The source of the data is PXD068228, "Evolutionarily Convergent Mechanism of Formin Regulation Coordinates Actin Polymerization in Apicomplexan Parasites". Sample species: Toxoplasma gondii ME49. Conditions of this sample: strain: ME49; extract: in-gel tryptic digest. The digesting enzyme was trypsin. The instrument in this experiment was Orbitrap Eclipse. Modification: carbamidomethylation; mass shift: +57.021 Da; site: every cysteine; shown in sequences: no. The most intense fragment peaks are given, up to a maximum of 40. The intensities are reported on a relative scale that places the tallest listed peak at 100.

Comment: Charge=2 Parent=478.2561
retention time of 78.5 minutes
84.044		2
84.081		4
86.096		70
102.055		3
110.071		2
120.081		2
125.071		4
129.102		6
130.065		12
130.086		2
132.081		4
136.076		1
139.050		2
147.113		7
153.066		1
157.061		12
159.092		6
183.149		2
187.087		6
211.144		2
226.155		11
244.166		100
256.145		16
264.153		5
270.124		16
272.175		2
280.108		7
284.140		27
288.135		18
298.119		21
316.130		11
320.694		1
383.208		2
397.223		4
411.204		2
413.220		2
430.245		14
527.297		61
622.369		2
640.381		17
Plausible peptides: {"EWIPWPK": 0.99}
Backbone bonds with an ion: 5 of 6 | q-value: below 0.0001 | Precursor neutral mass: 954.498 Da | Residues whose order the peaks leave open: E1-W2
Interpreted peaks: 244.166 y2, 86.096 immonium L/I, 527.297 y4, 284.140 int. PW, 298.119 b2-H2O, 288.135 a2, 640.381 y5, 256.145 int. PW-CO, 430.245 y3, 316.130 b2, 226.155 y2-H2O, 147.113 y1, 129.102 y1-H2O, 159.092 immonium W, 264.153 y4^2, 84.081 immonium K-NH3, 397.223 int. WIP, 102.055 a1, 211.144 int. IP, 413.220 y3-NH3, 84.044 immonium E-H2O, 411.204 b3-H2O, 130.086 y1-NH3, 183.149 int. IP-CO, 320.694 y5^2